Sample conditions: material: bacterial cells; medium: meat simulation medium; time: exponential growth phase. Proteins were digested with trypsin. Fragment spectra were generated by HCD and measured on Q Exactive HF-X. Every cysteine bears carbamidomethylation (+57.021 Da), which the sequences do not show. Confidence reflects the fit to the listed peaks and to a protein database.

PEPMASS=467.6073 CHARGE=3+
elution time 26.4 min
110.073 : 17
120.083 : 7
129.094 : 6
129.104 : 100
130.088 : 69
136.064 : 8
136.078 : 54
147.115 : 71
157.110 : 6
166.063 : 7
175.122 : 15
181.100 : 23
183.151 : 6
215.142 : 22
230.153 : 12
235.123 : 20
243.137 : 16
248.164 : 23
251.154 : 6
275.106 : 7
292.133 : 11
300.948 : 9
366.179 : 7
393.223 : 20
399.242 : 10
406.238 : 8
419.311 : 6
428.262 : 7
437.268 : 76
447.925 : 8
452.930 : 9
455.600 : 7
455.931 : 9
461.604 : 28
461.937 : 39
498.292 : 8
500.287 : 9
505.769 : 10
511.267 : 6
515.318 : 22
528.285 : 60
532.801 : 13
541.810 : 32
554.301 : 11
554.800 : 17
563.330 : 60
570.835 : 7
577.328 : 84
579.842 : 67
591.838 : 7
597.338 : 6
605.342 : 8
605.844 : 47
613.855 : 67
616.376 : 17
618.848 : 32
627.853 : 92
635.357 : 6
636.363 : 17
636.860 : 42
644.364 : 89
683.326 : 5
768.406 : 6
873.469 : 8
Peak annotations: 147.115: y1 +K; 248.164: y2 +T; 406.238: y4 +SA; 616.376: y6 +PL; 437.268: y8++ +TR; 399.242: b3 +RIE; 528.285: b4 +E; 393.223: b6++ +TR; 498.292: b8++ +PL; 541.810: b9++ +S; 577.328: b10++ +A; 627.853: b11++ +T; 129.104: y1-H2O; 130.088: y1-NH3; 230.153: y2-H2O; 428.262: y8-H2O++; 613.855: y11-H2O++; 768.406: b6-NH3; 532.801: b9-H2O++; 618.848: b11-H2O++; 500.287: a4; 461.604: parent-H2O+++; 215.142: internal IE-CO; 243.137: internal IE; 461.937: parent-H2O+++ 13C
Best candidate: RIEETRPLSATK
Confidence: 0.99
Modifications: none
Monoisotopic mass: 1399.7783 Da
Mass error: +15.5 ppm
Cleavages seen: 7 of 11
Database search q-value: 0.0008
Protein: Small ribosomal subunit protein uS17 (rpsQ, A0A1D2KD04)
Taxon: Brochothrix thermosphacta
Peptide ends: one end was not made by the enzyme
Residues the ladder does not order: R1-E3, T5-R6, P7-L8